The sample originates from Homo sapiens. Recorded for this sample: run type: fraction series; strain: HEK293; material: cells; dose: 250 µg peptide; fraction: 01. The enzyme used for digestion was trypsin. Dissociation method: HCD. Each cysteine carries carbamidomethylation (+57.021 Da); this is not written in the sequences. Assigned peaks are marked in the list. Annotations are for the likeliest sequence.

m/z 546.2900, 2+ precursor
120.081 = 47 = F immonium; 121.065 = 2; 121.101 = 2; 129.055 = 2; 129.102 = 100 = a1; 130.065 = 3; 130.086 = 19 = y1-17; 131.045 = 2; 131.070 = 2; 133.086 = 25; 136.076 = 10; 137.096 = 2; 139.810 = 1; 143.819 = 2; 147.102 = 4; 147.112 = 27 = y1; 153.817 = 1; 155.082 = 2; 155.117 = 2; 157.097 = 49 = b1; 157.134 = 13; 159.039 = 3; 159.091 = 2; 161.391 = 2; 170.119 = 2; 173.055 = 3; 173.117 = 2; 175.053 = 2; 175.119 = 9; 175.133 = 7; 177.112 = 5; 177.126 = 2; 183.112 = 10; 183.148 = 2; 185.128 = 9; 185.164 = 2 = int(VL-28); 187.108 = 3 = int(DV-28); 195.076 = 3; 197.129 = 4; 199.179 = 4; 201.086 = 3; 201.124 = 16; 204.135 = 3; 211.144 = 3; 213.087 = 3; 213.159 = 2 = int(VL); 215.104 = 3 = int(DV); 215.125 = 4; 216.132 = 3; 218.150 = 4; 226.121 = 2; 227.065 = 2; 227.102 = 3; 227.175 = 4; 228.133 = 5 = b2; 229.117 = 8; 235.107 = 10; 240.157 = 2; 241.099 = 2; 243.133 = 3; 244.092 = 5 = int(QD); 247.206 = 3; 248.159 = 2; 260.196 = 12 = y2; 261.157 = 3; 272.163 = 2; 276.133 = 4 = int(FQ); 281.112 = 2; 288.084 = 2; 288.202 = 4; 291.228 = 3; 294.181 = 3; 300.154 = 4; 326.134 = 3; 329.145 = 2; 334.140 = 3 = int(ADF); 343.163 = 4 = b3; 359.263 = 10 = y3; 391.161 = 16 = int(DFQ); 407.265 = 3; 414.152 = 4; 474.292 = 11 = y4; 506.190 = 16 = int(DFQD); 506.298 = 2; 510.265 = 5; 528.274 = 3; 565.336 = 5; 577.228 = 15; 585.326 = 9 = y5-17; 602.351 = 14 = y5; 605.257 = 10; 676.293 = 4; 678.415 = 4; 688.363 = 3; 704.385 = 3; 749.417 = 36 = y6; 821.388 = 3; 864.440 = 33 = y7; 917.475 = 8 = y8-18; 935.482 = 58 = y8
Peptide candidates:
  [Carbamyl]-IADFQDVLK	99%
Modified residues: carbamylation on the N-terminus
Calculated mass: 1090.5659 Da
Precursor mass error: -0.4 ppm
Bond coverage: 8 of 8
Protein: TBC1 domain family member 13 (TBC1D13, Q9NVG8)
Precursor neutral mass: 1090.565 Da
Residues the ladder does not order: none